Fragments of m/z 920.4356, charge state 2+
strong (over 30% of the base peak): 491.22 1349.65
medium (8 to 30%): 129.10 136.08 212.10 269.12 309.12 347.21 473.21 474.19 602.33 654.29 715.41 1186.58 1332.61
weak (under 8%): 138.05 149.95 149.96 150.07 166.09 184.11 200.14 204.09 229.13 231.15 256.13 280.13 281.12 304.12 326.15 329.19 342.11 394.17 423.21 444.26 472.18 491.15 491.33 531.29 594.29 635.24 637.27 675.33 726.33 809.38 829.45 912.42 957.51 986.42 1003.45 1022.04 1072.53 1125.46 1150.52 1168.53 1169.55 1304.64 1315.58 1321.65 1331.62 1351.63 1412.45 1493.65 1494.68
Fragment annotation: {"Y immonium": 136.08, "y1": 166.09, "internal PN-CO": 184.11, "b2": 200.14, "internal PN": 212.10, "internal PSA": 256.13, "internal PNG": 269.12, "y3": 280.13, "internal PNGG": 326.15, "b3-H2O": 329.19, "b3": 347.21, "y4": 394.17, "b4": 444.26, "y5-NH3": 474.19, "y5": 491.22, "b5": 531.29, "b6": 602.33, "y6": 654.29, "b12²⁺": 675.33, "b7": 715.41, "b15²⁺": 809.38, "b8": 829.45, "b9": 957.51, "b10": 1072.53, "y10": 1125.46, "b11-NH3": 1169.55, "b11": 1186.58, "a12": 1321.65, "b12-H2O": 1331.62, "b12-NH3": 1332.61, "b12": 1349.65, "y14": 1493.65}
Top candidate: KAFPSAINQDNYPNGGF 99%
Modifications: none
Formula: C83H118N22O26
Precursor error: -1.1 ppm
Share of listed intensity explained: 80%
Bonds covered: 15 of 16
Residues the ladder does not order: K1-A2

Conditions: Recorded for this sample: organism: Tityus metuendus; material: crude soluble venom; extract: multi-enzymatic limited digestion (trypsin, Glu-C, chymotrypsin); method: nanoLC-MS/MS, Q Exactive Plus, positive mode, DDA Top12. These are HCD spectra.